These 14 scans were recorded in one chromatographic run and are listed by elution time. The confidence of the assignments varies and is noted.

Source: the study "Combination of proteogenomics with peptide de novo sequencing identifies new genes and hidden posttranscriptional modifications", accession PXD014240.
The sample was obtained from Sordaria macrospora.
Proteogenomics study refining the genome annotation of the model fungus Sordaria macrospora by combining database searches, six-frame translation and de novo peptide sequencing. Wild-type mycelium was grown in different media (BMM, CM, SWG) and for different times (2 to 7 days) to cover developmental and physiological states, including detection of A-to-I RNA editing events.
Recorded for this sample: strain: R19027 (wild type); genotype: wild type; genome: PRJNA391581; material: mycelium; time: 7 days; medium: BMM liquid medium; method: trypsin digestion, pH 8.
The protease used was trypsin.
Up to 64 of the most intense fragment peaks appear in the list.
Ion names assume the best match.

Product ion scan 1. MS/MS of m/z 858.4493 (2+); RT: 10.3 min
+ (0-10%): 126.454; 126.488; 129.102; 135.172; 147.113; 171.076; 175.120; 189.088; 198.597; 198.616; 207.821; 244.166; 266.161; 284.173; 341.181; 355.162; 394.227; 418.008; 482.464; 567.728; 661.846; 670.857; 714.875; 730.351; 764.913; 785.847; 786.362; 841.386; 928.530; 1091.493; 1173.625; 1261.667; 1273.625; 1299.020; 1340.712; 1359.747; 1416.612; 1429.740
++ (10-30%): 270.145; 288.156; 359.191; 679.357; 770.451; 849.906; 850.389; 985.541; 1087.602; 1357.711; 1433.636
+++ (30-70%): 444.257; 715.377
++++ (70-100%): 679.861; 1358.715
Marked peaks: b2-H2O = 171.076, y1 = 175.120, b2 = 189.088, b3-H2O = 270.145, b3 = 288.156, b4-H2O = 341.181, b4 = 359.191, y4 = 444.257, y14++ = 679.357, y15++ = 714.875, y7 = 770.451, y9 = 928.530, y10 = 985.541, y12 = 1173.625, y14 = 1357.711
Interpretation: TSVAPSSTGASPTKPATR
Estimated confidence: 0.99
Lower-ranked matches: n/a
PTMs: none
Calculated monoisotopic mass: 1714.8850 Da

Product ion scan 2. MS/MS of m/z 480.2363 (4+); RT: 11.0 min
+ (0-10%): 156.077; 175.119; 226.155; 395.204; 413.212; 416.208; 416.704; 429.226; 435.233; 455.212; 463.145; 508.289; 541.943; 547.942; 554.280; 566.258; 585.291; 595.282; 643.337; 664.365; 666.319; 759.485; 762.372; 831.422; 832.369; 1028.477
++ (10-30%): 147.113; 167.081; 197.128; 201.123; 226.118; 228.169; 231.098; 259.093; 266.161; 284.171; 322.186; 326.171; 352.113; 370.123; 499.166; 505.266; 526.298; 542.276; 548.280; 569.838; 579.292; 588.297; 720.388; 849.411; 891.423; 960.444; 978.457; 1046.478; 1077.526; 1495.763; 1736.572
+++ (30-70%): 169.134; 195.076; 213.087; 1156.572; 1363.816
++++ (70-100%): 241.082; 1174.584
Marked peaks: y1 = 147.113, int PV-CO = 169.134, int PV = 197.128, int KP = 226.155, int VK = 228.169, a2 = 231.098, b2-H2O = 241.082, b2 = 259.093, y2-H2O = 266.161, y2 = 284.171, int PVE = 326.171, b3-H2O = 370.123, y3-H2O = 395.204, y3 = 413.212, y7-H2O++ = 416.208, y7-NH3++ = 416.704, int PVEE = 455.212, b4-H2O = 499.166, y4-H2O = 508.289, y4 = 526.298, y10-NH3++ = 579.292, y11-NH3++ = 643.337, y6 = 720.388, y7-H2O = 831.422, y7 = 849.411, y8-H2O = 960.444, y8 = 978.457, y9 = 1077.526, y10-H2O = 1156.572, y10 = 1174.584
Interpretation: EEEEVKPVEEGHLEHK
Estimated confidence: 0.99
Lower-ranked matches: n/a
PTMs: none
Calculated monoisotopic mass: 1916.9116 Da

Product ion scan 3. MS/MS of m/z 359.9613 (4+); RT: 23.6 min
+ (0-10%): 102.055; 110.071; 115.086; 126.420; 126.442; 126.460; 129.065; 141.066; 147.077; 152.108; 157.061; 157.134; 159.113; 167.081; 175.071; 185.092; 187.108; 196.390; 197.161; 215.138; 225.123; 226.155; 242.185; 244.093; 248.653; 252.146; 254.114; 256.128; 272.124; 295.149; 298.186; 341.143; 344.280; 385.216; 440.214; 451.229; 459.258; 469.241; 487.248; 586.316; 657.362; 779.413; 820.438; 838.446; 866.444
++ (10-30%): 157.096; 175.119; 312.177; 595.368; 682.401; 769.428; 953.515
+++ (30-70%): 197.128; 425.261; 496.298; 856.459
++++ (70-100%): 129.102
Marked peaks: a1 = 102.055, immonium H = 110.071, int SS-CO = 147.077, int SS-H2O = 157.061, int PS-CO = 157.096, int SV-CO = 159.113, int PS-H2O = 167.081, int SS = 175.071, y1 = 175.119, int PS = 185.092, int SV = 187.108, a2 = 215.138, b2-H2O = 225.123, int KP = 226.155, int LK = 242.185, y4++ = 248.653, int PSS-H2O = 254.114, int PSS = 272.124, y2-NH3 = 295.149, y5++ = 298.186, y2 = 312.177, y7++ = 385.216, y3 = 425.261, y4 = 496.298, y5 = 595.368, y6 = 682.401, y7 = 769.428, y8-H2O = 838.446, y8 = 856.459, y9 = 953.515
Interpretation: ELLKPSSSVALHR
Estimated confidence: 0.99
Lower-ranked matches: n/a
PTMs: none
Calculated monoisotopic mass: 1435.8147 Da

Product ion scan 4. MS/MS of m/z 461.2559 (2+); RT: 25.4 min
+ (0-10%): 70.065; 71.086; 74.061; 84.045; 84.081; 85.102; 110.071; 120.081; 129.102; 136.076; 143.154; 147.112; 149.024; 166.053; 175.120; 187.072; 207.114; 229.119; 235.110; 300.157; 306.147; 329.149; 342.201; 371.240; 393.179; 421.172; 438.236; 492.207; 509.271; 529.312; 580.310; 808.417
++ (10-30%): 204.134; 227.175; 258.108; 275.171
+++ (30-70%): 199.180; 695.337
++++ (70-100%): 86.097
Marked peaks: immonium K-NH3 = 84.081, immonium L/I = 86.097, y1-H2O = 129.102, immonium Y = 136.076, y1 = 147.112, int DA = 187.072, a2 = 199.180, y2 = 204.134, int AY-CO = 207.114, b2 = 227.175, int LD = 229.119, int AY = 235.110, int DAA = 258.108, y3 = 275.171, int LDA = 300.157, int AAY = 306.147, b3 = 342.201, int DAAY = 421.172, y4 = 438.236, y5 = 509.271, y6 = 580.310, y7 = 695.337, y8 = 808.417
Interpretation: LLDAAYAGK
Estimated confidence: 0.99
Lower-ranked matches: n/a
PTMs: none
Calculated monoisotopic mass: 920.4967 Da

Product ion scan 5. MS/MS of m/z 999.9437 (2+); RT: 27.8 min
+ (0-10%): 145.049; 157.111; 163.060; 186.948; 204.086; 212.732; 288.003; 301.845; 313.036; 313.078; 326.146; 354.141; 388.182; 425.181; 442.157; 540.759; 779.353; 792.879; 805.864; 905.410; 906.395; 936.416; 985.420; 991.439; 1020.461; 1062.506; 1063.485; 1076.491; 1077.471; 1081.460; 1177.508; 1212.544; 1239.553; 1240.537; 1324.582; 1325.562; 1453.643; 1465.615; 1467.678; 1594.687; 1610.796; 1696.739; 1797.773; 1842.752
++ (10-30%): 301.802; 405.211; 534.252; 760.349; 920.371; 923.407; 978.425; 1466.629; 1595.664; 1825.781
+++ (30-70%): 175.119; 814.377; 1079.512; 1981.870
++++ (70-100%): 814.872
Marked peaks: y1 = 175.119, b5-H2O = 354.141, y3-NH3 = 388.182, y3 = 405.211, b6-H2O = 425.181, y4 = 534.252, y6 = 760.349, y13-NH3++ = 805.864, y13++ = 814.377, y7-H2O = 905.410, y7-NH3 = 906.395, b10 = 920.371, y7 = 923.407, parent-NH3++ = 991.439, y8-NH3 = 1062.506, b11 = 1076.491, y8 = 1079.512, y9-NH3 = 1177.508, b12 = 1239.553, y10-NH3 = 1324.582, b14 = 1465.615, b15 = 1594.687
Interpretation: AGAGDASQFDRYPEETER
Estimated confidence: 0.90
Lower-ranked matches: n/a
PTMs: none
Calculated monoisotopic mass: 1997.8715 Da

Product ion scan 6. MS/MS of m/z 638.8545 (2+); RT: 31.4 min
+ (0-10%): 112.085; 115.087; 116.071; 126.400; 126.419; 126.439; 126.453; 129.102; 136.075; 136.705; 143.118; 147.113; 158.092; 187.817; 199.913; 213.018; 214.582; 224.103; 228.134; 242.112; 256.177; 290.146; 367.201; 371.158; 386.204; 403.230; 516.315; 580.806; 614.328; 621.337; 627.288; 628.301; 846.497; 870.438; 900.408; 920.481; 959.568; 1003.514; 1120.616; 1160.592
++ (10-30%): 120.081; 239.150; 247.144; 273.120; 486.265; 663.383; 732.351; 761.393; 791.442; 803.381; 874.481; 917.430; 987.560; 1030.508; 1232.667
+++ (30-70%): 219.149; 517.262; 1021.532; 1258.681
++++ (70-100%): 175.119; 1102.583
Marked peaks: immonium R-NH3 = 112.085, immonium F = 120.081, y1-NH3 = 158.092, y1 = 175.119, b2-NH3 = 239.150, b2 = 256.177, y2-NH3 = 273.120, y2 = 290.146, y3-NH3 = 386.204, y3 = 403.230, b4 = 486.265, y4 = 516.315, y9-NH3++ = 580.806, b5 = 614.328, y5 = 663.383, b6 = 761.393, y6 = 791.442, b7 = 874.481, y7 = 920.481, a8 = 959.568, b8 = 987.560, y8-H2O = 1003.514, y8 = 1021.532, b9 = 1102.583, y9-NH3 = 1160.592
Interpretation: VRTEQFLIDR
Estimated confidence: 0.99
Lower-ranked matches: n/a
PTMs: none
Calculated monoisotopic mass: 1275.6935 Da

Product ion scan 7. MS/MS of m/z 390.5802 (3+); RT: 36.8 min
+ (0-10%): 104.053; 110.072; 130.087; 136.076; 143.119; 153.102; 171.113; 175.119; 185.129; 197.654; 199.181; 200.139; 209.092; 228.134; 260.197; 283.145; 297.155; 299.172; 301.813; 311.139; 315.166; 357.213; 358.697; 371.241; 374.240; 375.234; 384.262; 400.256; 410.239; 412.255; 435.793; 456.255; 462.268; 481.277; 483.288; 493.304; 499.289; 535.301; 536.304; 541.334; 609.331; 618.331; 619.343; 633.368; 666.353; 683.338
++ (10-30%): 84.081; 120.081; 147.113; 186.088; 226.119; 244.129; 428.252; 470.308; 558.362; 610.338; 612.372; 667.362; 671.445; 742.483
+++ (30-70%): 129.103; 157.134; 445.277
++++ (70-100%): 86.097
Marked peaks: immonium K-NH3 = 84.081, immonium L/I = 86.097, y1-H2O = 129.103, y1-NH3 = 130.087, y1 = 147.113, a2 = 157.134, b2 = 185.129, int AN = 186.088, int KA = 200.139, int NI = 228.134, int DK = 244.129, y2 = 260.197, int IAN = 299.172, int DKA = 315.166, y3-NH3 = 357.213, y3 = 374.240, a4 = 400.256, b4-H2O = 410.239, int LIAN = 412.255, b4 = 428.252, y8++ = 435.793, y4 = 445.277, b5-H2O = 481.277, y9++ = 493.304, b5 = 499.289, y5-NH3 = 541.334, y5 = 558.362, b6 = 612.372, y6 = 671.445, y7 = 742.483
Interpretation: AIDKALIANIK
Estimated confidence: 0.99
Lower-ranked matches: n/a
PTMs: none
Calculated monoisotopic mass: 1168.7180 Da

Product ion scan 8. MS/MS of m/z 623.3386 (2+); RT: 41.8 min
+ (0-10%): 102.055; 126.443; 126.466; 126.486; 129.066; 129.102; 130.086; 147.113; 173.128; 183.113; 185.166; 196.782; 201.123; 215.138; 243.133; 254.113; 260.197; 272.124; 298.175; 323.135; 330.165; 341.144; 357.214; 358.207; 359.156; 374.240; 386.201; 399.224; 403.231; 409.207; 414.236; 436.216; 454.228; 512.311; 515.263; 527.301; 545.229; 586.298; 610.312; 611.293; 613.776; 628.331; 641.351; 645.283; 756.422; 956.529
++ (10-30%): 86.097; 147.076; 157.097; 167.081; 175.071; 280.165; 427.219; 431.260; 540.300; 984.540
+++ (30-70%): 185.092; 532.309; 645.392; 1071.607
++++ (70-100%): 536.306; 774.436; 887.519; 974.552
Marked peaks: immonium L/I = 86.097, immonium E = 102.055, y1-H2O = 129.102, y1-NH3 = 130.086, a2 = 147.076, y1 = 147.113, int SP-CO = 157.097, int SP-H2O = 167.081, int SL-CO = 173.128, b2 = 175.071, int SL-H2O = 183.113, int SP = 185.092, int SL = 201.123, int IT = 215.138, int LE = 243.133, b3-H2O = 254.113, y2 = 260.197, b3 = 272.124, int PSL-H2O = 280.165, int PSL = 298.175, int SLE = 330.165, b4-H2O = 341.144, y3-NH3 = 357.214, b4 = 359.156, y3 = 374.240, int ITGN = 386.201, y4-NH3 = 414.236, int PSLE = 427.219, y4 = 431.260, b5-H2O = 454.228, y10-H2O++ = 527.301, y5 = 532.309, y10++ = 536.306, int PSLEI = 540.300, int PSLEIT = 641.351, y6 = 645.392, y7-H2O = 756.422, y7 = 774.436, y8 = 887.519, y9 = 974.552, y10 = 1071.607
Interpretation: SSPSLEITGNLK
Estimated confidence: 0.99
Lower-ranked matches: n/a
PTMs: none
Calculated monoisotopic mass: 1244.6612 Da

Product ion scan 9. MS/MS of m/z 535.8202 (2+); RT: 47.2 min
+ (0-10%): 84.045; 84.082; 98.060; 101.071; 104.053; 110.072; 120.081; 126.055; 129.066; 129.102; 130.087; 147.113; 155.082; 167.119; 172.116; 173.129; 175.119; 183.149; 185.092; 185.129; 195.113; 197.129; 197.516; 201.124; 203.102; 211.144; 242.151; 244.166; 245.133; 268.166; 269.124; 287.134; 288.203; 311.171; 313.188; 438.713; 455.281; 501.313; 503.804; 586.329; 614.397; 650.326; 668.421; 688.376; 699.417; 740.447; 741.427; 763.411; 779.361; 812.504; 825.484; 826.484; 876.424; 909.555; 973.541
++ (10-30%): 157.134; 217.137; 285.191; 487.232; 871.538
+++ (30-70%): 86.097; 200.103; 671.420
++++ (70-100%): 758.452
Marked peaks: immonium Q-NH3 = 84.045, immonium L/I = 86.097, immonium Q = 101.071, int LA-CO = 157.134, y1 = 175.119, int LA = 185.129, b2 = 200.103, int QL = 242.151, int NAT-H2O = 269.124, a3 = 285.191, int NAT = 287.134, y2 = 288.203, b3 = 313.188, y7-H2O = 740.447, y7-NH3 = 741.427, y7 = 758.452, y8 = 871.538
Interpretation: AQLAINATLR
Estimated confidence: 0.80
Lower-ranked matches: n/a

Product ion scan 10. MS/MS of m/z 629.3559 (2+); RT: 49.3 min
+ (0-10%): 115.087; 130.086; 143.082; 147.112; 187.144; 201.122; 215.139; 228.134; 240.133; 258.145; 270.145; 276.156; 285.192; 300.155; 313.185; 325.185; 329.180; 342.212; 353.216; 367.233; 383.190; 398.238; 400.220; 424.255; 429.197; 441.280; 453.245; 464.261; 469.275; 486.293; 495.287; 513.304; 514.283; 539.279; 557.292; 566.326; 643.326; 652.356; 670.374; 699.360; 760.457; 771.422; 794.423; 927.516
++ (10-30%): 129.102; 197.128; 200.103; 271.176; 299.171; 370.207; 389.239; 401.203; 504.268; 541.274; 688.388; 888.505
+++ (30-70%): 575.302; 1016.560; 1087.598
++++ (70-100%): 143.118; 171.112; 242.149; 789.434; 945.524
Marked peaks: int AA-CO = 115.087, y1-H2O = 129.102, y1-NH3 = 130.086, int AA = 143.082, a2 = 143.118, y1 = 147.112, b2 = 171.112, int TL-CO = 187.144, int TL-H2O = 197.128, int AAG = 200.103, int VT = 201.122, int TL = 215.139, int AGV = 228.134, b3 = 242.149, y2-H2O = 258.145, y2 = 276.156, a4 = 285.192, int VAAG = 299.171, int LAD = 300.155, b4 = 313.185, int AGVT = 329.180, a5 = 342.212, b5 = 370.207, y3 = 389.239, int TLAD = 401.203, int ADIE = 429.197, a6 = 441.280, y9-H2O++ = 464.261, b6 = 469.275, y4 = 504.268, y5-H2O = 557.292, y5 = 575.302, y6-H2O = 670.374, y6 = 688.388, y7-H2O = 771.422, y7 = 789.434, y8 = 888.505, y9-H2O = 927.516, y9 = 945.524, y10 = 1016.560, y11 = 1087.598
Interpretation: AVAAGVTLADIEK
Estimated confidence: 0.99
Lower-ranked matches: n/a
PTMs: none
Calculated monoisotopic mass: 1256.6976 Da

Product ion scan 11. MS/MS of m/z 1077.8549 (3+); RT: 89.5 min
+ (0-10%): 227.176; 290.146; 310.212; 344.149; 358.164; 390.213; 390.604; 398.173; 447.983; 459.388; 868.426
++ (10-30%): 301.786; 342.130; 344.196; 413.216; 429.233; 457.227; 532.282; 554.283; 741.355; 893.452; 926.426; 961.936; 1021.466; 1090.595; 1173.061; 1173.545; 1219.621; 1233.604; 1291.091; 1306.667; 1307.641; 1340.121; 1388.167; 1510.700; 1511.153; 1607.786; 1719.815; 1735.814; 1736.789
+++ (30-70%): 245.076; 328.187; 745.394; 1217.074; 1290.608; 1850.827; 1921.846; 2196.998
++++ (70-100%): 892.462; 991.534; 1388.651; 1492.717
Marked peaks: int DE = 245.076, y2 = 290.146, b3 = 328.187, int DEP = 342.130, int PVF = 344.196, int SFY = 398.173, a4 = 429.233, b4 = 457.227, y4 = 532.282, b5 = 554.283, int PVFSFY = 741.355, y7 = 745.394, y16++ = 868.426, y8 = 892.462, y9 = 991.534, y10 = 1090.595, y21++ = 1173.061, y11 = 1219.621, y12 = 1306.667, y25++ = 1388.167, y14 = 1492.717, y15 = 1607.786, y16 = 1735.814, y17 = 1850.827
Interpretation: LVDEPVFSFYLADQDGESEVVFGGVNKDR
Estimated confidence: 0.99
Lower-ranked matches: n/a
PTMs: none
Calculated monoisotopic mass: 3230.5408 Da

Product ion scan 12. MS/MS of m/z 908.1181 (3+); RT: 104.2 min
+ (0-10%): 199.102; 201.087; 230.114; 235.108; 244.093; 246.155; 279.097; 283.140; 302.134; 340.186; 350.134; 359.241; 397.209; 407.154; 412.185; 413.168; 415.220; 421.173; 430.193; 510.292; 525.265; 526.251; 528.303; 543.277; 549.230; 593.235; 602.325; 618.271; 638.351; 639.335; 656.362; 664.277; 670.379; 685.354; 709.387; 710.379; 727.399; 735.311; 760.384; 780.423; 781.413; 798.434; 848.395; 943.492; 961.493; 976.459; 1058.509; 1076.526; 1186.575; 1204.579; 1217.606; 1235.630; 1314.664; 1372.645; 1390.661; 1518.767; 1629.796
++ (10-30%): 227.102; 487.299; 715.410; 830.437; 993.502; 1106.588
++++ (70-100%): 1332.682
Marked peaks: int AE = 201.087, int PE = 227.102, b2 = 230.114, int AY = 235.108, int DQ = 244.093, y2 = 246.155, int YD = 279.097, b3-H2O = 283.140, int TAE = 302.134, int PEL = 340.186, int AYD = 350.134, y3 = 359.241, int YDQ = 407.154, b4-H2O = 412.185, b4-NH3 = 413.168, int TAEI = 415.220, int AAYD = 421.173, b4 = 430.193, y4 = 487.299, b5-H2O = 525.265, b5-NH3 = 526.251, b5 = 543.277, int YDQW = 593.235, y5 = 602.325, b6-H2O = 638.351, b6-NH3 = 639.335, b6 = 656.362, b7-H2O = 709.387, b7-NH3 = 710.379, y6 = 715.410, b7 = 727.399, b8-H2O = 780.423, b8-NH3 = 781.413, b8 = 798.434, y7 = 830.437, b9-H2O = 943.492, b9 = 961.493, y8 = 993.502, b10-H2O = 1058.509, b10 = 1076.526, y9 = 1106.588, b11-H2O = 1186.575, b11 = 1204.579, y10-H2O = 1217.606, y10 = 1235.630, y11-H2O = 1314.664, y11 = 1332.682, b12-H2O = 1372.645, b12 = 1390.661, y12 = 1518.767, y13-NH3 = 1629.796
Interpretation: QTAEILAAYDQWPELYDLDQLAR
Estimated confidence: 0.99
Lower-ranked matches: n/a
PTMs: none
Calculated monoisotopic mass: 2721.3286 Da

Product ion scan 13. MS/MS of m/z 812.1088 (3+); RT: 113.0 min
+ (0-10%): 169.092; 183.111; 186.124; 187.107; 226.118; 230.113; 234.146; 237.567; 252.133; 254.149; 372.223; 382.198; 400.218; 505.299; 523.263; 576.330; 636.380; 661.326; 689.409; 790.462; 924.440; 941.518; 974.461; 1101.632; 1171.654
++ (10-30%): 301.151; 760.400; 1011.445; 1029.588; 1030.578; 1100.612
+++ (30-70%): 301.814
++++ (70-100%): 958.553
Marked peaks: b2 = 187.107, int SAA = 230.113, y2 = 234.146, b3 = 301.151, a4 = 372.223, b4 = 400.218, y5 = 505.299, y6 = 576.330, b6 = 661.326, y7 = 689.409, b7 = 760.400, y8 = 790.462, y10-NH3 = 941.518, y10 = 958.553, b9-H2O = 974.461, y11 = 1029.588, y12 = 1100.612, y13 = 1171.654
Interpretation: VSNVFNVMTALSAAAPATLASLASK
Estimated confidence: 0.99
Lower-ranked matches: n/a
PTMs: none
Calculated monoisotopic mass: 2433.2937 Da

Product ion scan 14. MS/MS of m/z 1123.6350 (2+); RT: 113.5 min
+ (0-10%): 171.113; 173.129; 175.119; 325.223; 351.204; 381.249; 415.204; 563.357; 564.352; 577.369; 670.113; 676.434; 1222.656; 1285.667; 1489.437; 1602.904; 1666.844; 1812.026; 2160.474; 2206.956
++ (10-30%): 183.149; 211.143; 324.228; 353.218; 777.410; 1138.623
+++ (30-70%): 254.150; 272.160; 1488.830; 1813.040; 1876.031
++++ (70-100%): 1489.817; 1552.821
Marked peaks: b2 = 171.113, y1 = 175.119, int PI-CO = 183.149, int PI = 211.143, b3-H2O = 254.150, b3 = 272.160, int PIL = 324.228, b4-H2O = 353.218, int ILPG = 381.249, int PGIM(ox) = 415.204, b6-H2O = 563.357, b7-H2O = 676.434, y10 = 1138.623, y11 = 1285.667, y14-CH4SO = 1488.830, y14 = 1552.821, y17 = 1876.031
Interpretation: GITVPILPGIM(ox)PIATYASFLR
Estimated confidence: 0.90
Lower-ranked matches: n/a
PTMs: oxidation on M11
Calculated monoisotopic mass: 2245.2544 Da